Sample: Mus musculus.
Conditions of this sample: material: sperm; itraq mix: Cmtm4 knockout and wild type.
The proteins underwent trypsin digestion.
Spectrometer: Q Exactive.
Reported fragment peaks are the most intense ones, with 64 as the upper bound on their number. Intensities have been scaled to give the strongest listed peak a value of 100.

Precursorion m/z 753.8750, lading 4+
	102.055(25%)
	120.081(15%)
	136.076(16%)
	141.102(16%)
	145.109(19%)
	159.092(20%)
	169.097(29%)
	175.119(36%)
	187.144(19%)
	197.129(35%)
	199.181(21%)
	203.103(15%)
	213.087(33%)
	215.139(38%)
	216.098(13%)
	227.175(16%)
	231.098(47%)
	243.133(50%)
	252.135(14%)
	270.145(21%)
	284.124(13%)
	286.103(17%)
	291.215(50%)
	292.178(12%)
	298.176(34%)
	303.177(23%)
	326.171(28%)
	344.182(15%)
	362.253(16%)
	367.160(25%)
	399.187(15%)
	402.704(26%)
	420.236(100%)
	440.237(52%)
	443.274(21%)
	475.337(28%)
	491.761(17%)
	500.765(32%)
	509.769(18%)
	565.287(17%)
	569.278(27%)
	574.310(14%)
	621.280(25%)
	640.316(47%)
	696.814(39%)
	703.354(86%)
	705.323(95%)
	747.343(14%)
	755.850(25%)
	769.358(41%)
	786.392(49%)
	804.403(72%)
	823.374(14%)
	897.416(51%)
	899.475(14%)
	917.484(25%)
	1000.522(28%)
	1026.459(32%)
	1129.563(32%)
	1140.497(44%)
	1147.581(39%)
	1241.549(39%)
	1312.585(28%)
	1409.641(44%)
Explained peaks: imm E 102.055 | imm F 120.081 | int PA-CO 141.102 | intact tag 145.109 | int PA 169.097 | y1 175.119 | int TL-CO 187.144 | int TL-H2O 197.129 | int IL-CO 199.181 | int ET-CO 203.103 | int ET-H2O 213.087 | int TL 215.139 | int TN 216.098 | int IL 227.175 | int ET 231.098 | int EI 243.133 | int TPA-H2O 252.135 | int TPA 270.145 | int PGE 284.124 | b1 292.178 | y2 303.177 | int ETL-H2O 326.171 | int ETL 344.182 | int ETPA 399.187 | b2 420.236 | y3 440.237 | y4 569.278 | b4 574.310 | y10(2+) 621.280 | y5 640.316 | y12-NH3(2+) 696.814 | b5 703.354 | y12(2+) 705.323 | y13(2+) 755.850 | y6 769.358 | b6-H2O 786.392 | b6 804.403 | y7 897.416 | b7-H2O 899.475 | b7 917.484 | b8-H2O 1000.522 | y8 1026.459 | b9-H2O 1129.563 | y9 1140.497 | b9 1147.581 | y10 1241.549 | y11 1312.585 | y12 1409.641
Candidate: (itraq4)-FQPGETLTEILETPATNEQEAEHQR
Posterior probability: 99%
Elemental formula: C126[13C]3H202N35[15N]O47 | Monoisotopic mass: 3011.4594 Da | Backbone bonds with an ion: 20 of 24 | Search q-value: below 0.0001 | Protein's organism: Mus musculus | Measured neutral mass: 3011.471 Da | Residues whose order the peaks leave open: P3-G4, T8-E9, I10-E12